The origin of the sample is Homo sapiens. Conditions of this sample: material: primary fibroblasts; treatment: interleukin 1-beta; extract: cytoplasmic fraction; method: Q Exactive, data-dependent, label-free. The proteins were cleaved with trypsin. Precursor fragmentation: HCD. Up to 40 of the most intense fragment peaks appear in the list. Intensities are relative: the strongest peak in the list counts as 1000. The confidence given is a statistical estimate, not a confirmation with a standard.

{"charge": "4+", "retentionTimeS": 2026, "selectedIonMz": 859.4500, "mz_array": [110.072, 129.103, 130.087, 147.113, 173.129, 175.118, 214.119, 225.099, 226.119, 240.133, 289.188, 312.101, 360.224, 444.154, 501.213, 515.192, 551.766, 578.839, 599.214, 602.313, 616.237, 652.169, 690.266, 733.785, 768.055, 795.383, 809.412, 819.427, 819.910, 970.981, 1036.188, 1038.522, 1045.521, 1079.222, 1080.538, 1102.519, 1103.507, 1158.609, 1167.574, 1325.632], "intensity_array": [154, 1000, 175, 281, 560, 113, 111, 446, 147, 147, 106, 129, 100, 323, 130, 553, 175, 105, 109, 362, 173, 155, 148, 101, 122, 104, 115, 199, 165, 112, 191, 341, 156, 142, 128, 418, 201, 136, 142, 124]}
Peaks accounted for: immonium H 110.072, y1-H2O 129.103, y1-NH3 130.087, y1 147.113, a2 173.129, y3 289.188, y4 360.224, y9 1045.521, y10 1158.609
Rank 1: TVKEEAEKPEREAKEQHQKLWEEQLAAAK isolated at M+1 [0.60]
Observed mass: 3433.771 Da (M+1 peak)